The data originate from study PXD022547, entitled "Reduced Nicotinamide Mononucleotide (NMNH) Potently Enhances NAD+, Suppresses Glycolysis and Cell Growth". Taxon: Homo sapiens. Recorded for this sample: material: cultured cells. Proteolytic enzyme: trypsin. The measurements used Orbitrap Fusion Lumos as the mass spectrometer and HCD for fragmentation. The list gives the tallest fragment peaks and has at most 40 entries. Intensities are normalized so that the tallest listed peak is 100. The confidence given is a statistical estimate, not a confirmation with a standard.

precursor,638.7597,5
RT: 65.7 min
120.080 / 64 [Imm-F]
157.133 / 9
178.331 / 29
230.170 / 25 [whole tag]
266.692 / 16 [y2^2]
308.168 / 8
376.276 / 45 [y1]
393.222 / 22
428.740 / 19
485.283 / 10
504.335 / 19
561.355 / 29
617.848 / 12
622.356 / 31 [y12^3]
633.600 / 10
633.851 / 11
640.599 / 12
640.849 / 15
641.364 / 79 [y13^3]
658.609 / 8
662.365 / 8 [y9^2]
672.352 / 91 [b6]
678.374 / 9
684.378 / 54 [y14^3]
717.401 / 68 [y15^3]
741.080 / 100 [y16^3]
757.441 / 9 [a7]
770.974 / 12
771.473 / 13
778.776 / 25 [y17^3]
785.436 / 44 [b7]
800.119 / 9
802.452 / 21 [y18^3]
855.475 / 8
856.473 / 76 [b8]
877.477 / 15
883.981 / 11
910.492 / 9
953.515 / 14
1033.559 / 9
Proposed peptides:
1. [TMT6plex]-EAGAGGLAIAVEGPSK[TMT6plex]AEISFEDRK[TMT6plex], high, 90%
Mods: a TMT 6/10/11-plex tag on the N-terminus, a TMT 6/10/11-plex tag on K16 and a TMT 6/10/11-plex tag on K25; Molecular formula: C132[13C]12H236N33[15N]3O44; Error: -0.9 ppm; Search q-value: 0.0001; Measured neutral mass: 3188.762 Da; Order taken from the database: E1-G6, P14-K16, A17-D23